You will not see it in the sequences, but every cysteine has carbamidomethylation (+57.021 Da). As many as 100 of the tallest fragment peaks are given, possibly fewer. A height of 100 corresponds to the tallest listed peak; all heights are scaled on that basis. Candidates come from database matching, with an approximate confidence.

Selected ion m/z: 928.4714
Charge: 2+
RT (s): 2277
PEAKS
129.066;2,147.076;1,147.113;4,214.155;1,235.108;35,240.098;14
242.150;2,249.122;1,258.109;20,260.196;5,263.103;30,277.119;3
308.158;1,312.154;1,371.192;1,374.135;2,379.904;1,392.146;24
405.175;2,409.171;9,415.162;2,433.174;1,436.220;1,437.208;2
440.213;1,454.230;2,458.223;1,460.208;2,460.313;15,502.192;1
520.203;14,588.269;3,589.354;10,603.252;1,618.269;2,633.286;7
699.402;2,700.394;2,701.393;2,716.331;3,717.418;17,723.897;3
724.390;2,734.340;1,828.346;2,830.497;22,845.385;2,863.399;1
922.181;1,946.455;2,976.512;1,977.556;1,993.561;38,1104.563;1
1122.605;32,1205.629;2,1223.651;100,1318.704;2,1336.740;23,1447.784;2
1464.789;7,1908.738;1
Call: DFEQLTEYLQESLLK
ID confidence: 99%
Other candidates: -
Elemental formula: C84H130N18O29
Calculated monoisotopic mass: 1854.9251 Da
Share of listed intensity explained: 90%
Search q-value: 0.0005
Source protein: D-glycero-beta-D-manno-heptose-1,7-bisphosphate 7-phosphatase (gmhB, Q9ZKY8)
Residues: 67-81
Species: Helicobacter pylori
Precursor neutral mass: 1854.928 Da
Order not fixed by the main ion series: D1-F2, S12-L13
Peak annotations:
mz,ion
1223.651,y10
993.561,y8
235.108,a2
1122.605,y9
263.103,b2
392.146,b3
1336.740,y11
830.497,y7
258.109,internal-EQ
717.418,y6
460.313,y4
520.203,b4
240.098,internal-EQ-H2O
589.354,y5
633.286,b5
1464.789,y12
260.196,y2
147.113,y1
277.119,internal-FE
723.897,y12-H2O 2+
716.331,b6-H2O
405.175,internal-FEQ
242.150,internal-QL
1205.629,y10-H2O
374.135,b3-H2O
724.390,y12-NH3 2+
699.402,y6-H2O
700.394,y6-NH3
214.155,internal-QL-CO
249.122,internal-FE-CO
371.192,internal-EQL
502.192,b4-H2O
734.340,b6
458.223,internal-LQES

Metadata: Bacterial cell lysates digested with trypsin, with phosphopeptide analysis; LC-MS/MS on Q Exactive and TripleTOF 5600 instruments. Recorded for this sample: organism: Helicobacter pylori. Enzyme: trypsin.